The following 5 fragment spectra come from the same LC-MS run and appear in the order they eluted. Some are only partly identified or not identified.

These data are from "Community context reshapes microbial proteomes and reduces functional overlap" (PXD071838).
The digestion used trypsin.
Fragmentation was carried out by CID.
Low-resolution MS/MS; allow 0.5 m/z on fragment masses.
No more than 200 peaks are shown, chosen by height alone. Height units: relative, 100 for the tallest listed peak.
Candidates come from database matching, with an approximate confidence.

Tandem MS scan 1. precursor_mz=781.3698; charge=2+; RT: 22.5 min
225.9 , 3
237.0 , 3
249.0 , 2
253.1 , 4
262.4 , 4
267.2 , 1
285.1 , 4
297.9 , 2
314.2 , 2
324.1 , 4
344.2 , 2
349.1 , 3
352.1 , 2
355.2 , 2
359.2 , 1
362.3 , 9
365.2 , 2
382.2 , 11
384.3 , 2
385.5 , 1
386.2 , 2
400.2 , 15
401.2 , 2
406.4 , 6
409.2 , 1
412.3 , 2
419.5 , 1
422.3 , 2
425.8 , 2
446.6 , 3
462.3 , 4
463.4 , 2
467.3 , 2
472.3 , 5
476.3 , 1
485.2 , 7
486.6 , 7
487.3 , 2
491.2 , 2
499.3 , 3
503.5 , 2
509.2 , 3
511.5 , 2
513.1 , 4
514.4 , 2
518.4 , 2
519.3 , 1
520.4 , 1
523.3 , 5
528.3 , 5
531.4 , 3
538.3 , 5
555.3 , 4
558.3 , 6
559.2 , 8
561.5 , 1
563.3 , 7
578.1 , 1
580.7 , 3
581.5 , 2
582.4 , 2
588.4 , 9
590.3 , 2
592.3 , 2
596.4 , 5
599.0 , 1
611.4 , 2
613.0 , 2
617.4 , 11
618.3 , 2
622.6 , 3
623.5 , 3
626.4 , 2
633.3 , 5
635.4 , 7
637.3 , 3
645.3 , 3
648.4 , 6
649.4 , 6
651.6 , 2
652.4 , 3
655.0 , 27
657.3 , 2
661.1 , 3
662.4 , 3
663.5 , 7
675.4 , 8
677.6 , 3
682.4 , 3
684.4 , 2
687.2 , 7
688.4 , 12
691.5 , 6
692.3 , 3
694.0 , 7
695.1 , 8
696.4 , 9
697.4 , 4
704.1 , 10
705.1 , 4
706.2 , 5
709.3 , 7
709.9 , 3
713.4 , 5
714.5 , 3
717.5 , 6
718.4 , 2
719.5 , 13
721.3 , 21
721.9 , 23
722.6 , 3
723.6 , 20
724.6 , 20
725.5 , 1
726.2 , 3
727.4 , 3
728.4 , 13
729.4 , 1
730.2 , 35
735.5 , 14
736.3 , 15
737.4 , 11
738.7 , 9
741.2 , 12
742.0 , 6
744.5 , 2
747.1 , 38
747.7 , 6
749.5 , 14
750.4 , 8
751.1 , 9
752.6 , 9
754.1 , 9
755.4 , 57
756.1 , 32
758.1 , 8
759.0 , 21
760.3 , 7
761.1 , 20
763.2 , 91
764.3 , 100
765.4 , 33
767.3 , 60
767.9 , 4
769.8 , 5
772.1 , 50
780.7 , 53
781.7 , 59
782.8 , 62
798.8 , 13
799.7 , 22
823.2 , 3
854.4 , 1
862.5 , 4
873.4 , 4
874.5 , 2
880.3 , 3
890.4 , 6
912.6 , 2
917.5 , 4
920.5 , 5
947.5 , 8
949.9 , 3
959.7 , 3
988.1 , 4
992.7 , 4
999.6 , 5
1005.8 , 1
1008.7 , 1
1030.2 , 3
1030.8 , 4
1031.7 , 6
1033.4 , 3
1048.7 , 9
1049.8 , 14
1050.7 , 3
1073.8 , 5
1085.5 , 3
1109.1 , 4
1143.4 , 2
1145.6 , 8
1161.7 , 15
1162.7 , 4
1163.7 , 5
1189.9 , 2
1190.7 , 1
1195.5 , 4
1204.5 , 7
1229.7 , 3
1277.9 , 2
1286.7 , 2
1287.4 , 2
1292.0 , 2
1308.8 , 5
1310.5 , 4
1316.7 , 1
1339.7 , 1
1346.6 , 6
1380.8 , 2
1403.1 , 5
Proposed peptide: DHFIGTDSPDNSKK as its M+1 isotope
Match confidence: moderate
Peak assignments:
- y3, 362.3
- y6, 688.4
- y8, 890.4
- y10, 1048.7
- y11, 1161.7
- y12 2+, 655.0
- y13 2+, 723.6
- b2, 253.1
- b3, 400.2
- b4, 513.1
- b10, 1085.5
- b12, 1286.7
- y3-H2O, 344.2
- b3-H2O, 382.2
- prec-H2O 2+, 772.1
- b3 isotope, 401.2
- y11 isotope, 1162.7

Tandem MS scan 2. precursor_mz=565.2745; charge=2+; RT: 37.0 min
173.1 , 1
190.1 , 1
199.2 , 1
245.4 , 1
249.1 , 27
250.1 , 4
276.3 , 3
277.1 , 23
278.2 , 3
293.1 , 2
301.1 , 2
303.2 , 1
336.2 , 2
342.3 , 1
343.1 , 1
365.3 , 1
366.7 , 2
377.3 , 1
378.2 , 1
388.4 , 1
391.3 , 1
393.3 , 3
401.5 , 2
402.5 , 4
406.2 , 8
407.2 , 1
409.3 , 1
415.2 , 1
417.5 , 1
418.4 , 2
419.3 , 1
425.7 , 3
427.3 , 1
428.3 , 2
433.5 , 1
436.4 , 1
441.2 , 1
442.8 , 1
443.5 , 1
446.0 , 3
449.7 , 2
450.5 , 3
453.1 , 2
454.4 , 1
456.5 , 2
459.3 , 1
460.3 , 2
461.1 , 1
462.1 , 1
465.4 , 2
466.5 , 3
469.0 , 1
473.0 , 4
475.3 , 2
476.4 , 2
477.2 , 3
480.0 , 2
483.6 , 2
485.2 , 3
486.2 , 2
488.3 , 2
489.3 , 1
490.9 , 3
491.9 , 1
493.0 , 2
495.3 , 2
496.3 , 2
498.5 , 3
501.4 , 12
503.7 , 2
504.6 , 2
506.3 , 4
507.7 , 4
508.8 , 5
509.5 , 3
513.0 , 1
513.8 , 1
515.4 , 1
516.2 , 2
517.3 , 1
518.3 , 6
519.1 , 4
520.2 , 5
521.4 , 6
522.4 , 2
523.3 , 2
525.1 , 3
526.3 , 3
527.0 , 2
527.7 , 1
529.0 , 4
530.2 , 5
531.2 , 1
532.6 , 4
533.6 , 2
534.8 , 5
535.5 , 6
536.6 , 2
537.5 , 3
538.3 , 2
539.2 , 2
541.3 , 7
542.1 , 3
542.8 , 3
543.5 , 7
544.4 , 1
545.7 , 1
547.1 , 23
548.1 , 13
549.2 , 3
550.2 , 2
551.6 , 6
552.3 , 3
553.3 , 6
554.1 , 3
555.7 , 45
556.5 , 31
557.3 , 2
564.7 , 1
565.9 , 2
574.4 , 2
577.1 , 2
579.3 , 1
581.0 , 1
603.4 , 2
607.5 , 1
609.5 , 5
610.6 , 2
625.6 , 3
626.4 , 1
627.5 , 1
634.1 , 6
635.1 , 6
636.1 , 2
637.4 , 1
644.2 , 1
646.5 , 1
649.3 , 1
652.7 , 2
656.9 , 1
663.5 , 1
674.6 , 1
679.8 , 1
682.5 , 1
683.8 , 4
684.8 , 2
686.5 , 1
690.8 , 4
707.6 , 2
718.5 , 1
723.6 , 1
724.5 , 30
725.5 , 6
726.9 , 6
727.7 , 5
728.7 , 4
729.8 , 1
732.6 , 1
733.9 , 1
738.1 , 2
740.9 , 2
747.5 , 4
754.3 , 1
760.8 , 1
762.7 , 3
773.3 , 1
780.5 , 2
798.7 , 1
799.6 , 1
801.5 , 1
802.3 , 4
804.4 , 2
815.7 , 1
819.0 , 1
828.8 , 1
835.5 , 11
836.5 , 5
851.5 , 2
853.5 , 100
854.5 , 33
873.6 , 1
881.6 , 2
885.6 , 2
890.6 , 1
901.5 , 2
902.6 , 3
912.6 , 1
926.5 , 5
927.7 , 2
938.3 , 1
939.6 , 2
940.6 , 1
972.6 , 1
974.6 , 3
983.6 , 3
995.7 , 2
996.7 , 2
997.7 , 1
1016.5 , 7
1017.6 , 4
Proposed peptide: LYEN[+0.9840]GYIEK
Match confidence: very high
Protein match: Methionyl-tRNA synthetase (SAMN02745229_03017, A0A1M6AS48); Protein positions: 135-143
Peak assignments:
- y4, 552.3
- y5, 609.5
- y6, 724.5
- y7, 853.5
- y8, 1016.5
- b2, 277.1
- b3, 406.2
- b4, 521.4
- b8, 983.6
- y7-H2O, 835.5
- a2, 249.1
- b3 isotope, 407.2
- b4 isotope, 522.4
- y5 isotope, 610.6
- y6 isotope, 725.5
- y8 isotope, 1017.6

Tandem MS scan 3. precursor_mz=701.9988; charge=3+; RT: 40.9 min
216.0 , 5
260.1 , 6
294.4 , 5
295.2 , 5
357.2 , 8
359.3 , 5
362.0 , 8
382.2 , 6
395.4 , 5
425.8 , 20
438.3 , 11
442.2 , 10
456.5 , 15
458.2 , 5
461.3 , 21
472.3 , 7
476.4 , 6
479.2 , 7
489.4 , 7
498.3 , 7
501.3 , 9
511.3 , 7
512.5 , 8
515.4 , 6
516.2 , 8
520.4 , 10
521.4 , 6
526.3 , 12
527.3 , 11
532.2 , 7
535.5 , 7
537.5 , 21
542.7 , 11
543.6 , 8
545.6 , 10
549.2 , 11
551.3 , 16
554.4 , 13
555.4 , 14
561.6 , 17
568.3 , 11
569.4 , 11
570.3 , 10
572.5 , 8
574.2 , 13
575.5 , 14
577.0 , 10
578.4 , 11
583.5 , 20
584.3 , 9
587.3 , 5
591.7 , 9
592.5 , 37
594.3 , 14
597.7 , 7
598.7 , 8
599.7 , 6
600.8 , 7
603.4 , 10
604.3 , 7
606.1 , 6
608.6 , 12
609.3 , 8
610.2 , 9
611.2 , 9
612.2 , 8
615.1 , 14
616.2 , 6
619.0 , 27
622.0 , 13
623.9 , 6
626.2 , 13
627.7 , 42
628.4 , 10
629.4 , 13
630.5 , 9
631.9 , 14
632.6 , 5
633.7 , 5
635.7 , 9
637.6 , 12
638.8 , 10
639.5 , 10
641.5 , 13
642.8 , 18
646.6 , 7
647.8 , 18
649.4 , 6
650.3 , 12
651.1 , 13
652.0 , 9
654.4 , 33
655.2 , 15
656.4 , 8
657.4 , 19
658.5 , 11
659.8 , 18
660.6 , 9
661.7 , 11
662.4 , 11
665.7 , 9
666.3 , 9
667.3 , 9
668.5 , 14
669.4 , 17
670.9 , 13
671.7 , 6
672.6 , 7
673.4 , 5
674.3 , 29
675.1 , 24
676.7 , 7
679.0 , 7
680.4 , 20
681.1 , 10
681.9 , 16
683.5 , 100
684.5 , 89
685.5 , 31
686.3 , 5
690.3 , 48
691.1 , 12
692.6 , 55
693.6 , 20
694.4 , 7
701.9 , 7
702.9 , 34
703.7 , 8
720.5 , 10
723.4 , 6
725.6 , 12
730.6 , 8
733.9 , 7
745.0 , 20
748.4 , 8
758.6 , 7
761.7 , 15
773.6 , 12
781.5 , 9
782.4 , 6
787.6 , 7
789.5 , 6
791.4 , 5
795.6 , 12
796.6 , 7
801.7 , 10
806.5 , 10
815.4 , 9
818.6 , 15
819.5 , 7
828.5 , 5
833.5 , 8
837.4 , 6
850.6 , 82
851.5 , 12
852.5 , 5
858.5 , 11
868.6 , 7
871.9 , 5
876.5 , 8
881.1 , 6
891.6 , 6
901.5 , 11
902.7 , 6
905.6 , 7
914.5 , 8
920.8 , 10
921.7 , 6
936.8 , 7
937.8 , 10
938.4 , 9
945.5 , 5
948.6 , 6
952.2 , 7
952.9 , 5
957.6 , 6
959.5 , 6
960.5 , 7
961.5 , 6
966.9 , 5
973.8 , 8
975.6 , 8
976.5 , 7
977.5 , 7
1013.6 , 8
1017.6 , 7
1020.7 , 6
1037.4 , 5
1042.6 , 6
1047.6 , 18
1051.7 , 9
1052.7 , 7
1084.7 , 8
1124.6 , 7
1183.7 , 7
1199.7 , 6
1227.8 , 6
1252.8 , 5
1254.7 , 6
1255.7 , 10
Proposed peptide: AVNTEENPDNVAPVAYN[+0.9840]GTK
Match confidence: moderate
Peak assignments:
- y6, 654.4
- y8, 850.6
- y10, 1020.7
- y13 2+, 674.3
- y15 2+, 795.6
- b5, 515.4
- b7, 758.6
- b10, 1084.7
- b11, 1183.7
- b11 2+, 592.5
- b12, 1254.7
- b12 2+, 627.7
- b15 2+, 761.7
- y5 or b11-H2O 2+, 583.5
- y8 isotope, 851.5

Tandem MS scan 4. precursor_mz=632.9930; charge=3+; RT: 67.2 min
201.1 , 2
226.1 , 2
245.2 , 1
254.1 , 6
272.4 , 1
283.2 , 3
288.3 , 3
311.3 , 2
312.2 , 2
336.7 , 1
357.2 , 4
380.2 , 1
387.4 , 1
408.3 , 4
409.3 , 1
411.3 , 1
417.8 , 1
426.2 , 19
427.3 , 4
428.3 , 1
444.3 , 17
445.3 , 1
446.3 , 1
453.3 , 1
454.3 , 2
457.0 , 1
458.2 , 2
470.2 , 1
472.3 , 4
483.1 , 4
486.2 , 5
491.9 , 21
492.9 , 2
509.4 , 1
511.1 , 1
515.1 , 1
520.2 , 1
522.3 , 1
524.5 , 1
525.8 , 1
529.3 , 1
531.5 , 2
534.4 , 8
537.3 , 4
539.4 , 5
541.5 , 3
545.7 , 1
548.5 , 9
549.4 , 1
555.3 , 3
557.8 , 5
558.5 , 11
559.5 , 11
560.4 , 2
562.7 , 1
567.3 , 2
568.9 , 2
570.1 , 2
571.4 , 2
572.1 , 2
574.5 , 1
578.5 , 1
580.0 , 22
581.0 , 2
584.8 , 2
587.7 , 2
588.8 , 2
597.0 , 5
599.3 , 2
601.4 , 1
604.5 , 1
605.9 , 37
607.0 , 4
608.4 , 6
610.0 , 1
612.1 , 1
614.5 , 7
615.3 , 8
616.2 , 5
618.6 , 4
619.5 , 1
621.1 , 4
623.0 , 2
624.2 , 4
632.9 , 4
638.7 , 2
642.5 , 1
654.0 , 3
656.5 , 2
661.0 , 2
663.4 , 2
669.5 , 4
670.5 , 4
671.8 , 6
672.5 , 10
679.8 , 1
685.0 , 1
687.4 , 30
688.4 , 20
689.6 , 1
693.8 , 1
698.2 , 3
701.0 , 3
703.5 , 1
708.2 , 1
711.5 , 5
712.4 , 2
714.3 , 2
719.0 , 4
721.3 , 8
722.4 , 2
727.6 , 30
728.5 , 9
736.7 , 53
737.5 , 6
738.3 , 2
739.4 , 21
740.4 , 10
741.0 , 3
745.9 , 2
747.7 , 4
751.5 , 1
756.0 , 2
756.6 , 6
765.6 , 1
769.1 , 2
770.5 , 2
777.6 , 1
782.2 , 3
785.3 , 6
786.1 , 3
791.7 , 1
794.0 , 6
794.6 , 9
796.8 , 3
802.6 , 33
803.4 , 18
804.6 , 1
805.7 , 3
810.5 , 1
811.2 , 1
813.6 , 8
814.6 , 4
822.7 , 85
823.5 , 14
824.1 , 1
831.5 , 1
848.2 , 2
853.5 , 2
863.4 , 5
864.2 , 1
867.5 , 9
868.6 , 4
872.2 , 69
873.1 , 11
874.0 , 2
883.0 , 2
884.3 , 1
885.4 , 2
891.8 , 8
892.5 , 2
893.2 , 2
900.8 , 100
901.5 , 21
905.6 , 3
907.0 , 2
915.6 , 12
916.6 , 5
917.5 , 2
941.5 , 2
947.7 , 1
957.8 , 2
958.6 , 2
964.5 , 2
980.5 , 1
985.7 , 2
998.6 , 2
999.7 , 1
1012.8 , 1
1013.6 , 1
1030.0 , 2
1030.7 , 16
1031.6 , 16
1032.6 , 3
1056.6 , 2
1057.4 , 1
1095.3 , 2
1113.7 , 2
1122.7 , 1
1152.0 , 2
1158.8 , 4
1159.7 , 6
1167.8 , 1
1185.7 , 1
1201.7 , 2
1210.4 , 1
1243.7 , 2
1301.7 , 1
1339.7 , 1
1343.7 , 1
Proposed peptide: PGVGDEALKDLDENGVIR
Match confidence: very high
Protein match: DNA-directed RNA polymerase subunit beta (rpoB, A0A1M5ZRY5); Protein positions: 836-853; Cleavage: one end was not made by the enzyme
Peak assignments:
- y2, 288.3
- y4, 444.3
- y5, 558.5
- y6, 687.4
- y7, 802.6
- y8, 915.6
- y9, 1030.7
- y10, 1158.8
- y10 2+, 580.0
- y13 2+, 736.7
- y14 2+, 794.0
- y15 2+, 822.7
- y16 2+, 872.2
- y17 2+, 900.8
- b3, 254.1
- b5, 426.2
- b6, 555.3
- b8, 739.4
- b9, 867.5
- b10 2+, 491.9
- b11 2+, 548.5
- b12 2+, 605.9
- b14 2+, 727.6
- b16 2+, 805.7
- y6-H2O, 669.5
- b5-H2O, 408.3
- b6-H2O, 537.3
- b7-H2O, 608.4
- b8-H2O, 721.3
- b5-H2O isotope, 409.3
- y4 isotope, 445.3
- b8-H2O isotope, 722.4
- b8 isotope, 740.4
- y7 isotope, 803.4
- b9 isotope, 868.6
- y8 isotope, 916.6

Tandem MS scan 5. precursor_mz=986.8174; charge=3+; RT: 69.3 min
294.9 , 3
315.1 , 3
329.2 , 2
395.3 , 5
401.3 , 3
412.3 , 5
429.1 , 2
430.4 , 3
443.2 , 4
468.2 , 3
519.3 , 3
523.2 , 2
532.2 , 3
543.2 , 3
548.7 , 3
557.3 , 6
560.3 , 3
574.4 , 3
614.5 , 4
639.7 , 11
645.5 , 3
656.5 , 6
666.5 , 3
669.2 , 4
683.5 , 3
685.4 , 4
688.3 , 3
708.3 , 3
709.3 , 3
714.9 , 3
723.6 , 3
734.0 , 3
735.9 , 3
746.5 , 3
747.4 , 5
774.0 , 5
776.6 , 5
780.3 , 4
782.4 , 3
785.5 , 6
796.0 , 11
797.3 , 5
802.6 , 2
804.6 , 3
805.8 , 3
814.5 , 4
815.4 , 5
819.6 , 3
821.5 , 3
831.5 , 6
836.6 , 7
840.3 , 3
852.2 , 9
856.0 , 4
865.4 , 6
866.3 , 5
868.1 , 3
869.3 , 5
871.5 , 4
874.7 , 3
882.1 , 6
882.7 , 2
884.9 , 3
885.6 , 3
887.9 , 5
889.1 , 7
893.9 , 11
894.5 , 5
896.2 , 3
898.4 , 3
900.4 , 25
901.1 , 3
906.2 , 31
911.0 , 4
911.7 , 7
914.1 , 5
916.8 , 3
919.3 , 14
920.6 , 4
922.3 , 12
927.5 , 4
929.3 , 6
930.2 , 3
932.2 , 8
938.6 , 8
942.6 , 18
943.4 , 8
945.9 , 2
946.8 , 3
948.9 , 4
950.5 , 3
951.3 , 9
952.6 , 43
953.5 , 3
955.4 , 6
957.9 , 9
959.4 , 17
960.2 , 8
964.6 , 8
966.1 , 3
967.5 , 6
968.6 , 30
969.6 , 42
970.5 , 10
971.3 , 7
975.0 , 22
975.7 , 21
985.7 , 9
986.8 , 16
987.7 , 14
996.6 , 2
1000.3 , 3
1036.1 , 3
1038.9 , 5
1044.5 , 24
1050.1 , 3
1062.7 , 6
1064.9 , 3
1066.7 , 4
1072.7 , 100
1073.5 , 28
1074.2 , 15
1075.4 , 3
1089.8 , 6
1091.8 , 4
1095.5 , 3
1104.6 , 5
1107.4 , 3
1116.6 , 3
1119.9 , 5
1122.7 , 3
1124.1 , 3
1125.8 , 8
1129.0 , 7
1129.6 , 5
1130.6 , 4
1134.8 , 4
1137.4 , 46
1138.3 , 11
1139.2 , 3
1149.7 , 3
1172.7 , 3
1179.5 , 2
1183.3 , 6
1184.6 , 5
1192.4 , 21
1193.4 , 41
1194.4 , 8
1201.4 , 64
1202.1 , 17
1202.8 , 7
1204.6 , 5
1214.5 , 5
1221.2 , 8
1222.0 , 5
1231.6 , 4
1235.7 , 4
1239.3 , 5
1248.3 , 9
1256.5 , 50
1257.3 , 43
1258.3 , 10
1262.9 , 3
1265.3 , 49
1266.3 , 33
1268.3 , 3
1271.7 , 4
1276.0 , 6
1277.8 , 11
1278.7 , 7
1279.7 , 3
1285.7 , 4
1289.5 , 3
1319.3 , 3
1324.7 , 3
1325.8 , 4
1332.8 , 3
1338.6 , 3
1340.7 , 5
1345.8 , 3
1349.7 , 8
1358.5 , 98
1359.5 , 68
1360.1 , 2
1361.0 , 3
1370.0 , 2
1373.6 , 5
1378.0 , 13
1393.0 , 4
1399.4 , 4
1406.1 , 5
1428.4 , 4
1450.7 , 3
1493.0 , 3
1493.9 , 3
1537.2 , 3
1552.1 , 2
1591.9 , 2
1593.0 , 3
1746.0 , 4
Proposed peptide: NQWQQEGFDYAVTLPTKTDVVENFK as its M+1 isotope
Match confidence: very high
Protein match: Pyruvate:ferredoxin oxidoreductase (SAMN02745229_01393, A0A1M5XY24); Protein positions: 778-802
Peak assignments:
- y8, 951.3
- y11, 1277.8
- y14 2+, 796.0
- y18 2+, 1044.5
- y19 2+, 1072.7
- y20 2+, 1137.4
- y21 2+, 1201.4
- y22 2+, 1265.3
- y23 2+, 1358.5
- y23 3+, 906.2
- b3, 429.1
- b4, 557.3
- b5, 685.4
- b6, 814.5
- b7, 871.5
- b21-H2O 2+, 1202.1
- y21-H2O 2+ or y21-NH3 2+, 1192.4
- y11 isotope, 1278.7